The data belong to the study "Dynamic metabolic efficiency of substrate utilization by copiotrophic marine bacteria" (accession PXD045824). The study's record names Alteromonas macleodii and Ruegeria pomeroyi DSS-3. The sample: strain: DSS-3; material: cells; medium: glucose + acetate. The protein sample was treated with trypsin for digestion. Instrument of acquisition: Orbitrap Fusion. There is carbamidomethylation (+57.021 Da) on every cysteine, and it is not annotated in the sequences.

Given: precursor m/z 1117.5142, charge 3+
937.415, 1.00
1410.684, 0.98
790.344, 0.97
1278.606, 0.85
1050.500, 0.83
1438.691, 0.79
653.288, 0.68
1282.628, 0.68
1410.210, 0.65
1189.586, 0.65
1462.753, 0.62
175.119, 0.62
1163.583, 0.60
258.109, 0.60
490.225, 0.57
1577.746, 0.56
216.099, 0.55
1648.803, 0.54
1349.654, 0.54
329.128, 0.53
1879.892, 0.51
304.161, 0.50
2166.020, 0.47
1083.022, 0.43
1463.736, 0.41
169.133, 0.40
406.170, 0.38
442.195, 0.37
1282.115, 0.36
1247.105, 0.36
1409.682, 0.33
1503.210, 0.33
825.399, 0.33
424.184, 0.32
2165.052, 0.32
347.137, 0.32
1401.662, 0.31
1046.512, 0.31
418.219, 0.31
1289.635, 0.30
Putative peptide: MSQEGPSAADLVNTATEADLADILFHYGEER, probability 0.90
Chemical formula: C143H220N38O53S; Calculated mass: 3349.5409 Da; Protein: Ribosomal RNA small subunit methyltransferase H (rsmH, Q5LU79); Residues: 128-158; Species: Ruegeria pomeroyi; Observed mass: 3349.521 Da; Residues the ladder does not order: M1-Q3, E4-G5, P6-A8, A9-V12, N13-E17, G28-E29
Identified fragments: 937.415 y7+, 790.344 y6+, 1278.606 y10+, 1050.500 y8+, 653.288 y5+, 1462.753 y12+, 175.119 y1+, 1163.583 y9+, 258.109 QE internal, 490.225 y4+, 1577.746 y13+, 216.099 SQ internal, 1648.803 y14+, 1349.654 y11+, 329.128 b3-H2O+, 304.161 y2+, 1083.022 y19++, 442.195 PSAAD internal, 1282.115 y23++, 1409.682 y26++, 2165.052 y19+, 347.137 b3+